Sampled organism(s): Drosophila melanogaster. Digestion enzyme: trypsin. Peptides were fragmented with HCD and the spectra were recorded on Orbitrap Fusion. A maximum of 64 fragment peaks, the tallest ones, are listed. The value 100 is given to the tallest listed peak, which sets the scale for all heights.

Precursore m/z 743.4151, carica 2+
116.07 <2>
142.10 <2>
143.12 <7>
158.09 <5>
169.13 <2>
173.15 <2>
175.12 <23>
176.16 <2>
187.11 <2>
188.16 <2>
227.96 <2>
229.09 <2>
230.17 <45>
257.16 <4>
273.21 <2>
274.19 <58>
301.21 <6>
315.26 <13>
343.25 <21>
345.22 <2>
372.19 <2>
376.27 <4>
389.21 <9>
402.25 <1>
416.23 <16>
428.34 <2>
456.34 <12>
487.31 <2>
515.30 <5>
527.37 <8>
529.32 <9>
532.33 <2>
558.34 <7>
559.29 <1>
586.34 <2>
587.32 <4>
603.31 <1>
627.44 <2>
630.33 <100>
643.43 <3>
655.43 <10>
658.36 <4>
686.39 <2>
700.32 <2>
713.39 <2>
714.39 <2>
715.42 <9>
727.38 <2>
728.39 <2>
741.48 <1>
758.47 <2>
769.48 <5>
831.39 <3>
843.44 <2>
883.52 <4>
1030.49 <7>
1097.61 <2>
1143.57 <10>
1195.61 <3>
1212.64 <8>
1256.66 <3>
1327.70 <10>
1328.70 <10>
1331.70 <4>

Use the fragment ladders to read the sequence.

Precursor m/z 743.4151, charge 2+, neutral mass 1484.816 Da.

y series, read from the C-terminus, beginning at water plus a proton (19.018):
y1 175.12: +156.10 = R
y2 274.19: +99.07 = V
y3 389.21: +115.02 = D
y5 603.31: +214.10 = maybe D + V; order not shown
y7 831.39: +228.08 = maybe M + P, or N + N; order not shown
y9 1030.49: +199.10 = maybe A + Q; order not shown
y10 1143.57: +113.08 = L/I
From the final y ion to the whole peptide (MH+): 342.25 = L/I with the terminal +229.16

Starting from a proton (1.007), the b series reads from the N-terminus:
b1 343.25: +342.24 = L/I with the terminal +229.16
b2 456.34: +113.09 = L/I
b3 527.37: +71.03 = A
b4 655.43: +128.06 = Q
b5 769.48: +114.05 = N
b6 883.52: +114.04 = N
b8 1097.61: +214.09 = maybe D + V; order not shown
b9 1212.64: +115.03 = D
End of the b ladder to MH+ - H2O: 255.17 = maybe R + V; order not shown

So far the sequence reads (tmt)-LLAQNN[214.09]DVR, with masses in place of the unread parts. Each L may be isoleucine.

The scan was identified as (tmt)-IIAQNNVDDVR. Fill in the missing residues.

Gap 214.09 -> VD (214.095)
Peptide mass: 1484.815 Da (calculated).

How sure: near certain, 99%
Ions assigned:
274.19 → y2
230.17 → tag ion
175.12 → y1
343.25 → b1
315.26 → a1
456.34 → b2
655.43 → b4
1143.57 → y10
389.21 → y3
1212.64 → b9
527.37 → b3
1030.49 → y9
158.09 → y1-NH3
769.48 → b5
257.16 → y2-NH3
883.52 → b6
1195.61 → b9-NH3
831.39 → y7
372.19 → y3-NH3
229.09 → int. NN
428.34 → a2
1097.61 → b8
700.32 → y6-NH3
627.44 → a4
603.31 → y5
741.48 → a5